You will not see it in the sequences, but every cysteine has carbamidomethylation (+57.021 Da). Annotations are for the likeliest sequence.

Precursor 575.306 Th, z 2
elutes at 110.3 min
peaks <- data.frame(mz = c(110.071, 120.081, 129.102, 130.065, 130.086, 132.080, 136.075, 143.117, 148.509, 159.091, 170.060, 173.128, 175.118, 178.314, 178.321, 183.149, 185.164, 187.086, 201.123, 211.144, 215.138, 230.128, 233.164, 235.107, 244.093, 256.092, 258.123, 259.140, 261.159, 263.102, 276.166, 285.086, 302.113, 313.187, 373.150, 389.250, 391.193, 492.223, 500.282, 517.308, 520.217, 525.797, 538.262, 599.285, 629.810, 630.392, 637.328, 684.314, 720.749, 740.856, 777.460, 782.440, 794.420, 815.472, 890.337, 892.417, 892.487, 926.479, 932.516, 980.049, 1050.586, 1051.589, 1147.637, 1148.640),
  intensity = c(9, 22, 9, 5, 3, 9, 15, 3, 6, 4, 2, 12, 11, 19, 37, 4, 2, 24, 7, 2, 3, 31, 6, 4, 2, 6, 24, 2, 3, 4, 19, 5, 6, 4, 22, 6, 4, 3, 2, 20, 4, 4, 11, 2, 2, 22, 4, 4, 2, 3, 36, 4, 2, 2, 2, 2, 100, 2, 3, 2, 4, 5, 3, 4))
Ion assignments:
y7 892.487
y6 777.460
a2 230.128
b2 258.123
y5 630.392
b3 373.150
immonium F 120.081
y4 517.308
y2 276.166
y1 175.118
y3 389.250
int(FI-28) 233.164
int(WD) 302.113
immonium W 159.091
int(DF-28) 235.107
b4 520.217
int(DF) 263.102
int(FI) 261.159
int(LT) 215.138
a4 492.223
y4-17 500.282
y2-17 259.140
Assignment: AWDFIQLTR - 99%
Mods: none; Molecular formula: C54H80N14O14; Share of listed intensity explained: 58%; Cleavages seen: 7 of 8; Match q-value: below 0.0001; Neutral mass: 1148.597 Da; Residues whose order the peaks leave open: A1-W2

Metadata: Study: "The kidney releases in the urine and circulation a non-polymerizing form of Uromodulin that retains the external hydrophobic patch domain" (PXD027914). Experimental condition: organism: Homo sapiens; method: Orbitrap Fusion Lumos, trypsin digest, EThcD. Digest: trypsin. How were the ions fragmented? By HCD.